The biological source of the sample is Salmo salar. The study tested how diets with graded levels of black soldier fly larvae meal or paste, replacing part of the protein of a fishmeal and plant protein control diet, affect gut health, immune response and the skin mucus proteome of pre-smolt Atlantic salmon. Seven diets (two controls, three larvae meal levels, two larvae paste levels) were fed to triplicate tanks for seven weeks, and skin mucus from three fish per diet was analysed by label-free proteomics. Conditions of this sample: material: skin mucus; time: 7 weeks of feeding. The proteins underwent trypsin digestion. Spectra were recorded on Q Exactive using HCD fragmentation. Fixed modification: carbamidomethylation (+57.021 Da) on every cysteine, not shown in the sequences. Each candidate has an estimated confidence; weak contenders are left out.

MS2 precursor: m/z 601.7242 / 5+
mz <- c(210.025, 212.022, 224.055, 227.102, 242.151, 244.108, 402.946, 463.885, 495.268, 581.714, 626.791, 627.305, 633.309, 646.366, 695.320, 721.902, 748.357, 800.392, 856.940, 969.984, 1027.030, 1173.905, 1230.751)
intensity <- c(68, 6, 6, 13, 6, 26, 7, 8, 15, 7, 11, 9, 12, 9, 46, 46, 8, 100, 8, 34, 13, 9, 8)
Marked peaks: y5 = 633.309; y10(2+) = 626.791; y11(2+) +H = 695.320; y11(3+) = 463.885; y13(2+) +PI = 800.392; y14(2+) +I = 856.940; y16(2+) +PE = 969.984; internal PE = 227.102; internal IQ = 242.151; internal GW = 244.108
Rank 1: LLGWIQNKLPEIPIHNFSRDWQSGR (fairly confident, 90%)
Formula: C138H210N40O36 | Calculated monoisotopic mass: 3003.5831 Da | Precursor mass error: +0.5 ppm | Matched intensity: 56% | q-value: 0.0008 | Source protein: Filamin-A isoform X1 (LOC100380643, A0A1S3LGS3) | Location: 172-196